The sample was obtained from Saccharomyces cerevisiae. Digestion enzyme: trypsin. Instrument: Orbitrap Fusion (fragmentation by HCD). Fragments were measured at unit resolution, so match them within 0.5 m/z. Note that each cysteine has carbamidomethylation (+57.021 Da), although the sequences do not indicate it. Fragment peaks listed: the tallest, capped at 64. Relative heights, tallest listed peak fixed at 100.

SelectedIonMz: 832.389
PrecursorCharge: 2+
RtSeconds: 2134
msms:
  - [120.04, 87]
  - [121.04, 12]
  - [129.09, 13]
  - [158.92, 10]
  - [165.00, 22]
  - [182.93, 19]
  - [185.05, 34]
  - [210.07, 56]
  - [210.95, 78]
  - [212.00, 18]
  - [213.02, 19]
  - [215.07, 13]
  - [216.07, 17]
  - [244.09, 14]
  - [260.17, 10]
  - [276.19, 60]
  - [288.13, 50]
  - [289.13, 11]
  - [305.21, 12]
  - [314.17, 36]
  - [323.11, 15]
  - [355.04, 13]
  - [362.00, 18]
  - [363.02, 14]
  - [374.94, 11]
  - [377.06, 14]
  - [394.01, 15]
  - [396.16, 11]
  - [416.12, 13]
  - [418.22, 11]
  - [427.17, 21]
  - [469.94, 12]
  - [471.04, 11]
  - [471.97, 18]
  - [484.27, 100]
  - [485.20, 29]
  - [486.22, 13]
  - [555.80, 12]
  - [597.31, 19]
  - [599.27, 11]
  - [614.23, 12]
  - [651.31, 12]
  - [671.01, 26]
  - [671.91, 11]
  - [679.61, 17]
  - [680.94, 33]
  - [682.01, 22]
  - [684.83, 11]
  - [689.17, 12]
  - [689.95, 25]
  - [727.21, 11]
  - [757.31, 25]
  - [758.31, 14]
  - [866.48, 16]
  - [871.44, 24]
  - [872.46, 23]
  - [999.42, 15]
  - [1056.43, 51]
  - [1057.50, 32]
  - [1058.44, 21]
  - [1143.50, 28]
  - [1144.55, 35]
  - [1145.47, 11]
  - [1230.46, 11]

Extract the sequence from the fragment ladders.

For the precursor at m/z 832.389 in charge state 2+, the neutral mass is 1662.763 Da.

Here is the y series, read from the C-terminus and starting from water plus a proton (19.018):
y(n) 185.05: +166.03 = a gap that this step does not resolve
y(n) 314.17: +129.12 = E
y(n) 427.17: +113.00 = L/I
y(n) 484.27: +57.10 = G
y(n) 597.31: +113.04 = L/I
y(n) 757.31: +160.00 = C(+57.02)
y(n) 871.44: +114.13 = N
y(n) 999.42: +127.98 = K/Q
y(n) 1056.43: +57.01 = G
y(n) 1143.50: +87.07 = S
y(n) 1230.46: +86.96 = S
Gap between the last y ion and the whole peptide (MH+): 433.31 = a gap that this step does not resolve

That gives [gap 433.31]SSG(K/Q)NCLGLE[gap 166.03]; these steps do not settle the rest. Leu and Ile weigh the same, so both are written L.

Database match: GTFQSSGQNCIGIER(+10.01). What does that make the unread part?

433.31 = GTFQ (calculated 433.196)
166.03 = R(+10.01) (calculated 166.109)
The whole peptide comes to 1662.766 Da, against 1662.763 measured.

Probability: 99%
Assignments:
484.27 y4
120.04 imm. F
1056.43 y9
288.13 b3-H2O
314.17 y2
185.05 y1
1057.50 y9 13C
485.20 y4 13C
1143.50 y10
757.31 y6
871.44 y7
427.17 y3
597.31 y5
999.42 y8
758.31 y6 13C
416.12 b4-H2O
1230.46 y11
158.92 b2